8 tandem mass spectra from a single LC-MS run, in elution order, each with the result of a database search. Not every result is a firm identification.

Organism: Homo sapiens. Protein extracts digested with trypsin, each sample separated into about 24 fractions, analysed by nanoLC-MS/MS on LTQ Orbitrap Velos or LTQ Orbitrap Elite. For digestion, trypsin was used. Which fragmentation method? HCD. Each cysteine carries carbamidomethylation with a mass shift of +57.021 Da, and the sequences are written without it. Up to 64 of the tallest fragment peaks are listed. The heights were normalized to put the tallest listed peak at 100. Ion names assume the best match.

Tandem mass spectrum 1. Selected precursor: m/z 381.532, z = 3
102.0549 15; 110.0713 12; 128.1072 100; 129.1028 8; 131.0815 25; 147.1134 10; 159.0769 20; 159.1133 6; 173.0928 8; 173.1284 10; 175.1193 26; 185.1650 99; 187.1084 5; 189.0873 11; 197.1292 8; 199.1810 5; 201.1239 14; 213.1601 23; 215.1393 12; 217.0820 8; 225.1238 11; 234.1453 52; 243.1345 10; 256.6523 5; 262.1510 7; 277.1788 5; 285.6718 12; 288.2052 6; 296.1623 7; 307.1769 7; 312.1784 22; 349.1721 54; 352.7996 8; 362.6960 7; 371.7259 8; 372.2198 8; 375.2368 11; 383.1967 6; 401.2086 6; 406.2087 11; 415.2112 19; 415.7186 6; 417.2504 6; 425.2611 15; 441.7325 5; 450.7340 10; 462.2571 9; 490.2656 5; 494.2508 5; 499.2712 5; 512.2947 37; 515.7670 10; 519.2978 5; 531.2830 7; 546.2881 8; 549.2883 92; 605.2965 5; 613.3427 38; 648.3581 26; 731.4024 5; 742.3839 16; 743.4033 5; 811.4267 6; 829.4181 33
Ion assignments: immonium E 102.0549, immonium H 110.0713, a1 128.1072, y1 175.1193, a2 215.1393, b2-H2O 225.1238, b2 243.1345, y4^2+ 256.6523, b3-H2O 296.1623, y5^2+ 307.1769, y2 312.1784, y6-H2O^2+ 362.6960, b4-H2O 383.1967, b4 401.2086, y7-H2O^2+ 406.2087, y7^2+ 415.2112, y3 425.2611, y8-H2O^2+ 441.7325, y8^2+ 450.7340, y9^2+ 494.2508, y4 512.2947, y5 613.3427, y6 742.3839, y7 829.4181
Suggested sequence: (ac)-LSASETSLHR (prob. 99%)

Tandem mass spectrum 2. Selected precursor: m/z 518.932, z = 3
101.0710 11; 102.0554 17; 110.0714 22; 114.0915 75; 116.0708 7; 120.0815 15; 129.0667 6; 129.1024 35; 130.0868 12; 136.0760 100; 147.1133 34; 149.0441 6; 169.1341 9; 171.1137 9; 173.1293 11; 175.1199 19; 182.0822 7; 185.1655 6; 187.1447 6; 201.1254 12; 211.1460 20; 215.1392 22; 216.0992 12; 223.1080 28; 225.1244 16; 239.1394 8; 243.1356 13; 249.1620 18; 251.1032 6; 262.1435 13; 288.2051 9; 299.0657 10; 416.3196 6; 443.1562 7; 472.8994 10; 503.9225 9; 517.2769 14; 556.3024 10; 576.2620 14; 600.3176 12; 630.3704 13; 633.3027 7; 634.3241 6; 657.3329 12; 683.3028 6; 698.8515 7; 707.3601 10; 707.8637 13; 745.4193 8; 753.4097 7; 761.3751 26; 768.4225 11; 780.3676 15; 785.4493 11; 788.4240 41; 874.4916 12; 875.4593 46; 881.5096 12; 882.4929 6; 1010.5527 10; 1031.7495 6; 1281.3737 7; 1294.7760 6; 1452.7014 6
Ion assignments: immonium Q 101.0710, immonium E 102.0554, immonium H 110.0714, a1 114.0915, y1-H2O 129.1024, y1-NH3 130.0868, y1 147.1133, a2 215.1392, b2-H2O 225.1244, b2 243.1356, y2 262.1435, y12-NH3^2+ 698.8515, y12^2+ 707.3601, y12^2+ isotope 707.8637
Suggested sequence: (ac)-VTNSTELQHQLDK (prob. 90%)

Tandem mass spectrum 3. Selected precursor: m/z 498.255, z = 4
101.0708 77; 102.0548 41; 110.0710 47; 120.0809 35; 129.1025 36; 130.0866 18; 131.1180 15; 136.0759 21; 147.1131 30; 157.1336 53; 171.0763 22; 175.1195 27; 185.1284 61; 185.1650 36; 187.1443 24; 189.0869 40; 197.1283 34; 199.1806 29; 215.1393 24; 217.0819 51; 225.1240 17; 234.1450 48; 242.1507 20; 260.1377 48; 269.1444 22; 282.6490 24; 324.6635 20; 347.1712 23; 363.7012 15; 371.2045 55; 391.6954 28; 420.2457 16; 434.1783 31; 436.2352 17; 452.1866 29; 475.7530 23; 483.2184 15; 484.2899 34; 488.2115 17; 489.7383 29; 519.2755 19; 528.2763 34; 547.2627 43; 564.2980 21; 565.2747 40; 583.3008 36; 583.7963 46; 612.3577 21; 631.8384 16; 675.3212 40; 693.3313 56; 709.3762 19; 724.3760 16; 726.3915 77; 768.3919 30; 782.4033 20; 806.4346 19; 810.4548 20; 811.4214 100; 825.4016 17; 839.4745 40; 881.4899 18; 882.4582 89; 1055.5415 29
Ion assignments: immonium Q 101.0708, a1 102.0548, immonium H 110.0710, y1-H2O 129.1025, y1-NH3 130.0866, y1 147.1131, internal Q(deam)S-CO 189.0869, internal Q(deam)S 217.0819, y2 234.1450, internal LQ 242.1507, b6^2+ 347.1712, y6^2+ 363.7012, y3 371.2045, y7^2+ 420.2457, b4-H2O 434.1783, b4 452.1866, y8-H2O^2+ 475.7530, y4 484.2899, y9-H2O^2+ 519.2755, y9^2+ 528.2763, b5-H2O 547.2627, b5 565.2747, y10-H2O^2+ 583.7963, y5 612.3577, b6-H2O 675.3212, b6 693.3313, y6 726.3915, y7 839.4745, y9 1055.5415
Suggested sequence: EQHGLQLQ(deam)SEINQLHSK (prob. 80%) or EQHGLQLQSEINQLHSK isolated at M+1 (prob. 15%)

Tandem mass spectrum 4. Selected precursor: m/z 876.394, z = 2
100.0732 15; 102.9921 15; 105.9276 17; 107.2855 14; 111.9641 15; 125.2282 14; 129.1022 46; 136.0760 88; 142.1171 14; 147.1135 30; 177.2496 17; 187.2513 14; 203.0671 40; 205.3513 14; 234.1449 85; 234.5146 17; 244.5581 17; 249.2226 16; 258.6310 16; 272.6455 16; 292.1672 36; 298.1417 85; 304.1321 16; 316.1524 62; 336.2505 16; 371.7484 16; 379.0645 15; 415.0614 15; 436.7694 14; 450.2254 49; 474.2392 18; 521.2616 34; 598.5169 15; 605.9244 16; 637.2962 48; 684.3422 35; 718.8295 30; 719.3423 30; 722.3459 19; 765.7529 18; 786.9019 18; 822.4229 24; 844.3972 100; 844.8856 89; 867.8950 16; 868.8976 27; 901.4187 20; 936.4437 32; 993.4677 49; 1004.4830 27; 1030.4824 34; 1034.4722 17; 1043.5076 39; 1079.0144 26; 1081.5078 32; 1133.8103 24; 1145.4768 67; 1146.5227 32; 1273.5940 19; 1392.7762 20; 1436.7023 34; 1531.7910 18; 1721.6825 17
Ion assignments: y1-H2O 129.1022, immonium Y 136.0760, y1 147.1135, b2 203.0671, y2 234.1449, b3-H2O 298.1417, b3 316.1524, y4 450.2254, y5 521.2616, y11^2+ 637.2962, y12^2+ 718.8295, b6 722.3459, precursor-CH4SO^2+ 844.3972, precursor-NH3^2+ 867.8950, b9-CH4SO 1004.4830, y10 1145.4768, y11 1273.5940
Suggested sequence: DSLYKDAM(ox)QYASESK (prob. 99%)

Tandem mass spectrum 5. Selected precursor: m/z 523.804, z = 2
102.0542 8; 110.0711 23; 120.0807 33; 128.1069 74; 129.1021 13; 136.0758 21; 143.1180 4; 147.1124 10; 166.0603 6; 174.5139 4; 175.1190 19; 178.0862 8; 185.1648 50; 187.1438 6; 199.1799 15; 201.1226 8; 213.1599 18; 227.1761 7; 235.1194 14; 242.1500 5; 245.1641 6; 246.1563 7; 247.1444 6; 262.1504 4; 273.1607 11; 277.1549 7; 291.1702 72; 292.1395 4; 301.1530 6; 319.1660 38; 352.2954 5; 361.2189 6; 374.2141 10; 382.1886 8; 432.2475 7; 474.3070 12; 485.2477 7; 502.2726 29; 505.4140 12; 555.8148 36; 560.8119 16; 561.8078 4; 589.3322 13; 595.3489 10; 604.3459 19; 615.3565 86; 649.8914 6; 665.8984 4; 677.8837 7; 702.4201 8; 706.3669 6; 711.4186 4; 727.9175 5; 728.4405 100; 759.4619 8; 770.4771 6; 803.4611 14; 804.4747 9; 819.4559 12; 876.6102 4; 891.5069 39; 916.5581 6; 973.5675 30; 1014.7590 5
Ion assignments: a1 128.1069, immonium Y 136.0758, y1 175.1190, internal IL-CO 199.1799, internal IL 227.1761, internal LQ 242.1500, y2 246.1563, internal YI 277.1549, a2 291.1702, b2-H2O 301.1530, b2 319.1660, y3 374.2141, b3 432.2475, y4-NH3 485.2477, y4 502.2726, y5 615.3565, y6-NH3 711.4186, y6 728.4405, y7 891.5069
Suggested sequence: (ac)-LYILQQAR (prob. 99%)

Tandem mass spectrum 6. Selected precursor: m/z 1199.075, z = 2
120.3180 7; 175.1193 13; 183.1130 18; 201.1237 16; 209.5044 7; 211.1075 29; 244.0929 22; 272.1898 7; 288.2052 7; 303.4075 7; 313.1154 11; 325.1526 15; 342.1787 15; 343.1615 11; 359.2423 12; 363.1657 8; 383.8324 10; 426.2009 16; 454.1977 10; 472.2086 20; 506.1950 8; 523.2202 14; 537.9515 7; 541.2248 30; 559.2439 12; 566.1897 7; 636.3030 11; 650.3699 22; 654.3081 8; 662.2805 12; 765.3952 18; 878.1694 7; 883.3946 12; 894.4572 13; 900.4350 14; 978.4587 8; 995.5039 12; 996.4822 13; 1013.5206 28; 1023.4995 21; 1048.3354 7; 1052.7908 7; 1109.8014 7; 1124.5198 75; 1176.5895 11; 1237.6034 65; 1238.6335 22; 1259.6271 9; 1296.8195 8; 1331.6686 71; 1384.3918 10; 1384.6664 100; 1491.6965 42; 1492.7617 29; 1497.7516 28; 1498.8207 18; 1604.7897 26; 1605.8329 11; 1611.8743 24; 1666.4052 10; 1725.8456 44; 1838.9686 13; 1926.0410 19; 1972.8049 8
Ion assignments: y1 175.1193, a2 201.1237, b2-H2O 211.1075, internal NE 244.0929, y2 288.2052, b3-H2O 325.1526, internal LNN 342.1787, b3 343.1615, y3 359.2423, internal YQA 363.1657, b4-H2O 454.1977, b4 472.2086, b5-H2O 541.2248, b5 559.2439, y5 650.3699, b6-H2O 654.3081, y6 765.3952, b8-NH3 883.3946, b9-NH3 996.4822, y9 1124.5198, y10 1237.6034, y11 1384.6664, y12 1497.7516, y14 1725.8456
Suggested sequence: (ac)-SVNESLNNLFITEEDYQALR (prob. 99%)

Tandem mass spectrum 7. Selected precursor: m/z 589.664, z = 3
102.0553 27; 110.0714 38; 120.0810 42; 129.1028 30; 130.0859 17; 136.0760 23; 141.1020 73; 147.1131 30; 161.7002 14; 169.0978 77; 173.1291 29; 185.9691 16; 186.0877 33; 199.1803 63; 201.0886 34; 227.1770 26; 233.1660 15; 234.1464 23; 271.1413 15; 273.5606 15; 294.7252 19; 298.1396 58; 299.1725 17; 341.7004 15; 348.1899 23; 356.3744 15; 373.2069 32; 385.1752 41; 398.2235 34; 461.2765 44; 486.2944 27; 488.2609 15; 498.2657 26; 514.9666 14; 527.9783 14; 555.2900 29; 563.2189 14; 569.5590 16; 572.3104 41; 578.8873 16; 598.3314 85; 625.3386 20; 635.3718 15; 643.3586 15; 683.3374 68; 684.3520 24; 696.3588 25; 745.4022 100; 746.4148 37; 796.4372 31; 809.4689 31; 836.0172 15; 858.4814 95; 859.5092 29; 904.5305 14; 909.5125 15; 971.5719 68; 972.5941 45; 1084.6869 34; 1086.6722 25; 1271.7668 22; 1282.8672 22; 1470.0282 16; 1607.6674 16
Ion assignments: immonium E 102.0553, immonium H 110.0714, immonium F 120.0810, y1-H2O 129.1028, y1-NH3 130.0859, a2 141.1020, y1 147.1131, b2 169.0978, internal GQ 186.0877, internal LL-CO 199.1803, internal AE 201.0886, internal LL 227.1770, y2 234.1464, b3 298.1396, internal LGQ 299.1725, y3 348.1899, y6^2+ 373.2069, b4 385.1752, internal LFH 398.2235, y4 461.2765, y8^2+ 486.2944, b5 498.2657, y5 598.3314, y11^2+ 635.3718, b7 683.3374, y6 745.4022, y7 858.4814, b9 909.5125, y8 971.5719
Suggested sequence: PAESLGQLLLFHLNSK (prob. 99%)

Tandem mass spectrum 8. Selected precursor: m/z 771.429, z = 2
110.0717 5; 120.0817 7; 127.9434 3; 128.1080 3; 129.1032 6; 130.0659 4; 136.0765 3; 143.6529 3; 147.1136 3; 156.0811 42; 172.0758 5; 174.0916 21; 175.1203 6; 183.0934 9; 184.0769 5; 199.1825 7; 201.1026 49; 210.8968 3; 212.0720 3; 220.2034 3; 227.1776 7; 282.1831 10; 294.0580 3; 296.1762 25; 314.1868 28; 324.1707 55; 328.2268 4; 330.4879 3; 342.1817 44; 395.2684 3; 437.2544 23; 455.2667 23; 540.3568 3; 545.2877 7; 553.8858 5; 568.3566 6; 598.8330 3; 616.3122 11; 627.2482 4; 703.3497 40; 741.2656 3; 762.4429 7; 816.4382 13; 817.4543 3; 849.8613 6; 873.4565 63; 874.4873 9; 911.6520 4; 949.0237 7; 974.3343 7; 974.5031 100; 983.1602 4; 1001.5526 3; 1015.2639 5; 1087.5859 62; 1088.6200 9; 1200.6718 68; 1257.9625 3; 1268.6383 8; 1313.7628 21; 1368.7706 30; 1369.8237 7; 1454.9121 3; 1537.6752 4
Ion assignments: y1 175.1203, internal LL-CO 199.1825, a1 201.1026, internal LL 227.1776, a2 314.1868, b2-H2O 324.1707, internal LLT 328.2268, b2 342.1817, b3-H2O 437.2544, b3 455.2667, a4 540.3568, y4 545.2877, b4 568.3566, y5 616.3122, y6 703.3497, y7 816.4382, y8 873.4565, y9 974.5031, y10 1087.5859, y11 1200.6718, y12 1313.7628
Suggested sequence: (ac)-WLLLTGISAQQNR (prob. 99%)